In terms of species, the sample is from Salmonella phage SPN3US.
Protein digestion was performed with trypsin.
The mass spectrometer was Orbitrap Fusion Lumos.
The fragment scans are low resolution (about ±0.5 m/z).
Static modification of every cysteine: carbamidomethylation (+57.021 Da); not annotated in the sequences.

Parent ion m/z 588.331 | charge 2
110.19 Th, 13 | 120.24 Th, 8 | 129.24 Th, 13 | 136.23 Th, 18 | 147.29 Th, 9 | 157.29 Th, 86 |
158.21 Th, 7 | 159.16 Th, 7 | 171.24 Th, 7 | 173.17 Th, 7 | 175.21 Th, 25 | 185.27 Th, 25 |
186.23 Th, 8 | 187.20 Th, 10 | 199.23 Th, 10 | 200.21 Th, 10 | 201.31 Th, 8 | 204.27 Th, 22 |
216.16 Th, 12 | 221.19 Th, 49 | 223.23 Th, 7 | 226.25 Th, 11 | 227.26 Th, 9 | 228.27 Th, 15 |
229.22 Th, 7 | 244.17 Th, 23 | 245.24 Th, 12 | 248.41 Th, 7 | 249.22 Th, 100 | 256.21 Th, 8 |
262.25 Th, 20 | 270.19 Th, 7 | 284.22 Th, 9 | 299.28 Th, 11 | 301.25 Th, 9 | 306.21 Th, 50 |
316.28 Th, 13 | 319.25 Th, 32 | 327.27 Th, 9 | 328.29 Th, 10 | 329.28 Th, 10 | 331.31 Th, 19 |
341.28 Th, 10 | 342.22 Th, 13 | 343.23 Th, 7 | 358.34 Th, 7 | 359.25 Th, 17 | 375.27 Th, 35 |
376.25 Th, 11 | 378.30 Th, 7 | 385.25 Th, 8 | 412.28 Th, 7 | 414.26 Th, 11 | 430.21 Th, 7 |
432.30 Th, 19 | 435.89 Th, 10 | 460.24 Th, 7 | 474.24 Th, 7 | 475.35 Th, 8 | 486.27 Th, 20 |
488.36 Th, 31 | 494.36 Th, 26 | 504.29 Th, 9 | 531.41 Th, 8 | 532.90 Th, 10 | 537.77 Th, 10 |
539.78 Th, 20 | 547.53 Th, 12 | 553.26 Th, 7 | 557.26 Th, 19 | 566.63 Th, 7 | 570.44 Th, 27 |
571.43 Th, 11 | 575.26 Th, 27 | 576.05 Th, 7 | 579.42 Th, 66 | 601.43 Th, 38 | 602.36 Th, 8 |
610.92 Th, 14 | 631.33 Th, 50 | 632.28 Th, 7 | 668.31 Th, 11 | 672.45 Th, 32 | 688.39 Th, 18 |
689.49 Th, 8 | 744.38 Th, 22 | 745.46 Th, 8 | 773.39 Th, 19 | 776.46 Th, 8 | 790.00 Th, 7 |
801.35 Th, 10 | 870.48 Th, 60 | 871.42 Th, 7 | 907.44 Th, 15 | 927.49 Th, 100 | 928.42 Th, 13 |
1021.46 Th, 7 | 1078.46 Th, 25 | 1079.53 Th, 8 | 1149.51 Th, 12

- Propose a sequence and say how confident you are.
  1. (-17.03)-QHGPTALILSR (confidence 99%)

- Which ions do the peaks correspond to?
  {"175.21": "y1", "262.25": "y2", "375.27": "y3", "488.36": "y4", "601.43": "y5", "301.25": "y5++", "672.45": "y6", "773.39": "y7", "870.48": "y8", "435.89": "y8++", "927.49": "y9", "532.90": "y10++", "249.22": "b2", "306.21": "b3", "504.29": "b5", "575.26": "b6", "688.39": "b7", "801.35": "b8", "157.29": "y1-H2O", "358.34": "y3-NH3", "378.30": "y7-H2O++", "385.25": "b4-H2O", "486.27": "b5-H2O", "557.26": "b6-H2O", "221.19": "a2", "579.42": "precursor-H2O++", "110.19": "imm. H", "376.25": "y3 iso1", "602.36": "y5 iso1", "689.49": "b7 iso1", "871.42": "y8 iso1", "928.42": "y9 iso1"}

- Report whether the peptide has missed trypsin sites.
  None present.